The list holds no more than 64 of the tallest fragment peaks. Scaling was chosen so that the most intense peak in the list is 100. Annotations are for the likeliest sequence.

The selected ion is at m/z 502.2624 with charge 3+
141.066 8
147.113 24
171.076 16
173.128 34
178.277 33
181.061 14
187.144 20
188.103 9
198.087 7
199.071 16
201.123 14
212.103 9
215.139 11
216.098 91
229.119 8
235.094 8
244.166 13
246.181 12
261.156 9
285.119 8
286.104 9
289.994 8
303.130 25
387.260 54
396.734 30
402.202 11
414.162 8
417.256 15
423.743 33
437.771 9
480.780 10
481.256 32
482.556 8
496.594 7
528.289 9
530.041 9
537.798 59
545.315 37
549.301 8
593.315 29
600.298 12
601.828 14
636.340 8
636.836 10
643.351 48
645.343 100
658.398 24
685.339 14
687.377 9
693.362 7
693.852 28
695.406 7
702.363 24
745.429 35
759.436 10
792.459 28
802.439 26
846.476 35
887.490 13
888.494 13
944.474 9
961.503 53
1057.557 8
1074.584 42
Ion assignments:
y1: 147.113
int. SI-CO: 173.128
a2: 188.103
b2-H2O: 198.087
b2-NH3: 199.071
int. SI: 201.123
b2: 216.098
int. LD: 229.119
y2: 261.156
b3-H2O: 285.119
b3-NH3: 286.104
b3: 303.130
b4-NH3: 414.162
y3: 417.256
y7(2+): 423.743
y8(2+): 481.256
y4-NH3: 528.289
y9(2+): 537.798
y4: 545.315
y10-NH3(2+): 593.315
y10(2+): 601.828
y11-H2O(2+): 636.340
y11-NH3(2+): 636.836
y11(2+): 645.343
y5: 658.398
y12-H2O(2+): 693.362
y12-NH3(2+): 693.852
y12(2+): 702.363
y6: 745.429
y7: 846.476
y8-NH3: 944.474
y8: 961.503
y9-NH3: 1057.557
y9: 1074.584
ID: TNSQLDTSIQRNK
Posterior probability: 0.99
Chemical formula: C60H105N21O24 | Theoretical neutral mass: 1503.7641 Da | Precursor error: +0.8 ppm | Share of listed intensity explained: 65% | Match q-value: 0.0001 | Neutral mass: 1503.765 Da | Order not shown by the fragments: none

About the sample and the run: Species listed for the study: Homo sapiens and Mus musculus. Conditions of this sample: genotype: JMJD5 wild type. Digested with trypsin. Mass spectrometer Orbitrap Fusion Lumos, fragmentation HCD.